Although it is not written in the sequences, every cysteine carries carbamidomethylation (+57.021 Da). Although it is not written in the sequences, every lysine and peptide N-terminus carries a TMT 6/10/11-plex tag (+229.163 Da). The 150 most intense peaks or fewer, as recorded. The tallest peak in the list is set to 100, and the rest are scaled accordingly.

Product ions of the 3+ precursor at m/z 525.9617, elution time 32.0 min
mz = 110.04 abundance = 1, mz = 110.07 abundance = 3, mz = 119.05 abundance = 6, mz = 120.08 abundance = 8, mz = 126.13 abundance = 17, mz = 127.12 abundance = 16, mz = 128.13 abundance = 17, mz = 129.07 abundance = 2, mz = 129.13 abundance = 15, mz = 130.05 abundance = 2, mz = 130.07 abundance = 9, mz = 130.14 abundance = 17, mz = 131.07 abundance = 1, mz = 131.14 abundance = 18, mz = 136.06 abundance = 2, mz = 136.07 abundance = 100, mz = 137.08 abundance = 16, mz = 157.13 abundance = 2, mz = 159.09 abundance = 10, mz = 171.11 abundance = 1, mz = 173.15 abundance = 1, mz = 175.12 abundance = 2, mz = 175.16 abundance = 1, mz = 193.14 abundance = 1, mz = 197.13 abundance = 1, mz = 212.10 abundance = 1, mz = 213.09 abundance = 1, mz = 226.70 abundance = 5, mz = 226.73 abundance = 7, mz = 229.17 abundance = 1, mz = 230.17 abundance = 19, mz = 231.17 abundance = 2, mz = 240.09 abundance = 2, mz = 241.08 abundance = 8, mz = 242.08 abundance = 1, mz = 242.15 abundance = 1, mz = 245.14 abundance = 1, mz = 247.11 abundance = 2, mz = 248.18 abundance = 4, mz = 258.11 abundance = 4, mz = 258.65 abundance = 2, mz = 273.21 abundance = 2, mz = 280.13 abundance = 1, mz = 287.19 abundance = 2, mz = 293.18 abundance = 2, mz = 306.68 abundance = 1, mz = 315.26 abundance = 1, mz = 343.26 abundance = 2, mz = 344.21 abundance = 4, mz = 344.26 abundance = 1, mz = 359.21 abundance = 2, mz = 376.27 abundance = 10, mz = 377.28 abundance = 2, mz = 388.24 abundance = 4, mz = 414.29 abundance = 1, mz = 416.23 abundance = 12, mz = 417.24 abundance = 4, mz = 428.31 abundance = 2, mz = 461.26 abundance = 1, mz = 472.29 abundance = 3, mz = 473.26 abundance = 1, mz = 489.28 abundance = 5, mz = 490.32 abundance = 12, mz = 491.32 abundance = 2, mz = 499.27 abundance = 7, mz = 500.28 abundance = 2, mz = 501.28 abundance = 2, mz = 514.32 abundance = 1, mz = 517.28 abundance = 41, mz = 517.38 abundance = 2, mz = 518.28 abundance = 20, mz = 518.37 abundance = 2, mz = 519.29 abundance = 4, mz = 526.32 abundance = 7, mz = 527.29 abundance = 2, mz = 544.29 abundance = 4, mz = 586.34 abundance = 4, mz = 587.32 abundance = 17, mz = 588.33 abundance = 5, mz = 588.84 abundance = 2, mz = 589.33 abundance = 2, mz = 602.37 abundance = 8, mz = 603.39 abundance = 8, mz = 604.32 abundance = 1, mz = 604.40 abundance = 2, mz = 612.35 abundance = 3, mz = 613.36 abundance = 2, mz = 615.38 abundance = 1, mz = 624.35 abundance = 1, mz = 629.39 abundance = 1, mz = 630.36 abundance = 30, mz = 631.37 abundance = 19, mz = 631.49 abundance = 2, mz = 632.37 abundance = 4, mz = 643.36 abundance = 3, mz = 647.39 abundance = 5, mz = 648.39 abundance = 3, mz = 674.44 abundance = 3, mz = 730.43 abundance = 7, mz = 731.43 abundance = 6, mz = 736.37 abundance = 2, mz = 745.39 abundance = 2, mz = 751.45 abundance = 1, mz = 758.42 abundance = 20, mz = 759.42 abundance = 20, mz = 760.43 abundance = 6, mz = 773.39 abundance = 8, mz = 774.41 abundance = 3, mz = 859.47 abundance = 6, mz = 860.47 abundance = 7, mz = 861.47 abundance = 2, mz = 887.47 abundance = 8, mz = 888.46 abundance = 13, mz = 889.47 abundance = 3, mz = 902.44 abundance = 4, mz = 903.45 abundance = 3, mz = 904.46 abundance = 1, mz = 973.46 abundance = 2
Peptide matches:
1. EIDWEALNK (0.99)
Monoisotopic mass: 1574.8710 Da | Error: -4.9 ppm | Matched intensity: 27% | Cleavages seen: 7 of 8 | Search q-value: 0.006 | Neutral mass: 1574.863 Da | Residues whose order the peaks leave open: A6-L7
Matched peaks:
376.27,y1
490.32,y2
674.44,y4
359.21,b1
472.29,b2
587.32,b3
773.39,b4
902.44,b5
159.09,W immonium
230.17,whole tag
126.13,reporter ion
127.12,reporter ion
128.13,reporter ion
129.13,reporter ion
130.14,reporter ion
131.14,reporter ion
231.17,whole tag M+1
377.28,y1 M+1
491.32,y2 M+1
588.33,b3 M+1
589.33,b3 M+2
774.41,b4 M+1
903.45,b5 M+1
904.46,b5 M+2

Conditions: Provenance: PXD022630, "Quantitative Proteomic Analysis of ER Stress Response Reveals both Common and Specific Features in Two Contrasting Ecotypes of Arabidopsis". Sampled organism(s): Arabidopsis thaliana. Conditions of this sample: material: whole seedlings. Digestion was done with trypsin. MS instrument: Q Exactive | fragmentation: HCD.